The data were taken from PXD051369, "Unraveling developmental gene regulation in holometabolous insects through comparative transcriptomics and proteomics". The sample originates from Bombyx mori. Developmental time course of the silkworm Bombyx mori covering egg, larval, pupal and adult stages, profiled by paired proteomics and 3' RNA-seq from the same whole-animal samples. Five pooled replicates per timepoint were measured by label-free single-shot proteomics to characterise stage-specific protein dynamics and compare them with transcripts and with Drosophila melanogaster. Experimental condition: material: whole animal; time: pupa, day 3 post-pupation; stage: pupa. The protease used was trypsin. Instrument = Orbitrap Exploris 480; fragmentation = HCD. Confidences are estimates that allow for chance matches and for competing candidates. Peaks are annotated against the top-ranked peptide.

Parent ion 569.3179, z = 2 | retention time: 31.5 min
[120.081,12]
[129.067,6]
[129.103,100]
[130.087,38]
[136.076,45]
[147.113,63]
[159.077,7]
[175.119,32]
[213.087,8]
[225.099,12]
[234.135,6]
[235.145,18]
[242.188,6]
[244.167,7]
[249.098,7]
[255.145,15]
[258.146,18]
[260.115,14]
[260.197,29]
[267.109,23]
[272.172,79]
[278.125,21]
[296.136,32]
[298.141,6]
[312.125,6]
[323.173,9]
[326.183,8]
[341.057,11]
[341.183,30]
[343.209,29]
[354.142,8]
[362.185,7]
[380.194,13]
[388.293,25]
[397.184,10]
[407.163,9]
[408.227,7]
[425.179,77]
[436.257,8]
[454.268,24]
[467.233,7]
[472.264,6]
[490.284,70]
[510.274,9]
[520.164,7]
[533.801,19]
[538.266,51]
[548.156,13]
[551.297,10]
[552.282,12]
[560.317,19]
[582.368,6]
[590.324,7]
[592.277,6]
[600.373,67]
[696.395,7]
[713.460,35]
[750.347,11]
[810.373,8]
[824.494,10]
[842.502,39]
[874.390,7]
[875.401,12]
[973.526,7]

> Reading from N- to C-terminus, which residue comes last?
Lysine [K].

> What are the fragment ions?
129.10 y1-H2O, 130.09 y1-NH3, 147.11 y1, 159.08 b2, 213.09 internal-PD, 225.10 internal-SH, 242.19 y2-H2O, 249.10 internal-HE-H2O, 260.20 y2, 267.11 internal-HE, 278.13 b3-H2O, 296.14 b3, 341.18 internal-PDK, 354.14 internal-SHE, 362.19 internal-HEI-H2O, 380.19 internal-HEI, 388.29 y3, 397.18 a4, 425.18 b4, 454.27 internal-IPDK, 490.28 y8(2+), 533.80 y9(2+), 538.27 b5, 560.32 p-H2O(2+), 582.37 y5-H2O, 600.37 y5, 713.46 y6, 750.35 b7, 824.49 y7-H2O, 842.50 y7

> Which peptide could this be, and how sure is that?
ASHEIPDKLK
Estimated confidence: confident, 99%

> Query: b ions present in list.
b2, b3, b4, b5 and b7.

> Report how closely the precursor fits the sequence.
The calculated m/z equals 569.3168; accordingly, the error equals +2.0 ppm.

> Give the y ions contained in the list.
y1, y2, y3, y5, y6, y7, y8 and y9.